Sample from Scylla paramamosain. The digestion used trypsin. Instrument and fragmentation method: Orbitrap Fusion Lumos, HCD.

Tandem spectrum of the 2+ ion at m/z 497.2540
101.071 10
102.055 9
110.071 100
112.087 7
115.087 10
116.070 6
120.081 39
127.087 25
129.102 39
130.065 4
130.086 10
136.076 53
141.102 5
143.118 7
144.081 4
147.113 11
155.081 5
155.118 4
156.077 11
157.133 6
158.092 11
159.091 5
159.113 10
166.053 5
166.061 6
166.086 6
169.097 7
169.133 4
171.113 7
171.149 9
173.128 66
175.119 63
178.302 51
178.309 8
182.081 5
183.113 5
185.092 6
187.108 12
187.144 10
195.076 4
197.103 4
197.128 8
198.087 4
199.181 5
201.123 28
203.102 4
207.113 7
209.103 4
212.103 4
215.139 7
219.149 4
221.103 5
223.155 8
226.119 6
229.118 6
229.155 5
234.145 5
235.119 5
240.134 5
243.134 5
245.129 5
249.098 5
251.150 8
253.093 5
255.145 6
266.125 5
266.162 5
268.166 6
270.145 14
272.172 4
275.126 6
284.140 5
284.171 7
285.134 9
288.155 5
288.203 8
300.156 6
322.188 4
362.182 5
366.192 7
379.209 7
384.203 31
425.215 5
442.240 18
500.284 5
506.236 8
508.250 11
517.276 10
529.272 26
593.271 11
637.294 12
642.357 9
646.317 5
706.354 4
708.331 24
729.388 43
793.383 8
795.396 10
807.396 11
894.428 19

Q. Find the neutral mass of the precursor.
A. The expression (m/z − 1.00728) × 2 evaluates to 992.493 Da.

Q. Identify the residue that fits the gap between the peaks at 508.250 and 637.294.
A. The interval measures 129.044 and matches glutamate (E), residue mass 129.043.

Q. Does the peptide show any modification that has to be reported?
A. None to report.

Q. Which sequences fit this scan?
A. VSVAEEGFR (99%)

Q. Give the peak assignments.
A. 102.06 E immonium | 112.09 R-NH3 immonium | 120.08 F immonium | 158.09 y1-NH3 | 159.11 a2 | 169.10 b2-H2O | 175.12 y1 | 187.11 b2 | 268.17 b3-H2O | 300.16 VAE internal | 322.19 y2 | 362.18 y3-NH3 | 379.21 y3 | 508.25 y4 | 637.29 y5 | 708.33 y6 | 807.40 y7 | 894.43 y8

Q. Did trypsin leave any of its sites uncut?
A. Zero missed sites.